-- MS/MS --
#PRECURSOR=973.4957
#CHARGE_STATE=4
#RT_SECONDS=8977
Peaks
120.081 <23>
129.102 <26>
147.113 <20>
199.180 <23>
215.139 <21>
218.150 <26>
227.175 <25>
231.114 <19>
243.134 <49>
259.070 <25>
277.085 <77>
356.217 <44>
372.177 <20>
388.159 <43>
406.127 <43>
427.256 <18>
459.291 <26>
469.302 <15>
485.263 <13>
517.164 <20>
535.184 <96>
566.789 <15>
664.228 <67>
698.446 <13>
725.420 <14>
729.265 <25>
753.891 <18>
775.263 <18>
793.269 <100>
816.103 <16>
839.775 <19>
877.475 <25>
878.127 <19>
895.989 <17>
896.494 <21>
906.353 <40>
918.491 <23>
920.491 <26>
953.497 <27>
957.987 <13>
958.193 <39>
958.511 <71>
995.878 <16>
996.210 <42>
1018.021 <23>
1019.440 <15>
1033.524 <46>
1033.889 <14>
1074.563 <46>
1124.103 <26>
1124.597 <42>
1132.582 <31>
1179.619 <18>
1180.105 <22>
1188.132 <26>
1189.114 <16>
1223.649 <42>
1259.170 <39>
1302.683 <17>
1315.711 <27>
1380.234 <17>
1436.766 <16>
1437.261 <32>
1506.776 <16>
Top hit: [Gln->pyro-Glu]-QFEM[Oxidation]EELILELAAQVLEDKGVGFGLVDSEKDAAVAK
Confidence in the match: 0.99
Close rivals: none
Modified residues: cyclisation to pyroglutamate on the N-terminus and oxidation on M4; Elemental formula: C173H276N40O59S; Calculated monoisotopic mass: 3889.9547 Da; Mass error: -0.3 ppm; Explained intensity: 84%; Bond coverage: 23 of 35; From protein: Calsequestrin-1 (Casq1, O09165); Residues: 84-119; Species: Mus musculus; Observed mass: 3889.954 Da; Residues the ladder does not order: Q1-M4, K19-V21, G22-F23, G24-L25, S28-D31, A32-V34
Matched peaks:
y1: 147.113
y2: 218.150
y5: 459.291
y9: 918.491
y10: 1033.524
y11: 1132.582
y11²⁺: 566.789
y13: 1302.683
y15: 1506.776
y15²⁺: 753.891
y18²⁺: 895.989
y19²⁺: 953.497
y20²⁺: 1018.021
y21²⁺: 1074.563
y22²⁺: 1124.103
y23²⁺: 1188.132
y24²⁺: 1223.649
y24³⁺: 816.103
y25²⁺: 1259.170
y25³⁺: 839.775
y26²⁺: 1315.711
y26³⁺: 877.475
y27²⁺: 1380.234
y27³⁺: 920.491
y28²⁺: 1436.766
y28³⁺: 958.193
y29³⁺: 995.878
b4: 535.184
b5: 664.228
b6: 793.269
b7: 906.353
b8: 1019.440
y1-H2O: 129.102
y23-NH3²⁺: 1179.619
b6-H2O: 775.263
a2: 231.114
internal LI-CO: 199.180
internal EL-CO: 215.139
internal LI: 227.175
internal EL: 243.134
internal EM[Oxidation]: 277.085
internal ELI: 356.217
internal EEL: 372.177
internal EM[Oxidation]E: 406.127
internal LELA: 427.256
internal ELIL: 469.302
internal EELI: 485.263
immonium F: 120.081
y18²⁺ iso1: 896.494
y29³⁺ iso1: 996.210
y22²⁺ iso1: 1124.597
y28²⁺ iso1: 1437.261

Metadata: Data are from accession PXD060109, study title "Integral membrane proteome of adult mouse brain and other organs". The material is from Mus musculus. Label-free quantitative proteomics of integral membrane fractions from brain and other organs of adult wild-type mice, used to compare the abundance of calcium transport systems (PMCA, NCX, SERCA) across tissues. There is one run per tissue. Sample details: genotype: wild type; material: skeletal muscle; extract: integral membrane fraction (carbonate-extracted); time: adult. Digestion: trypsin.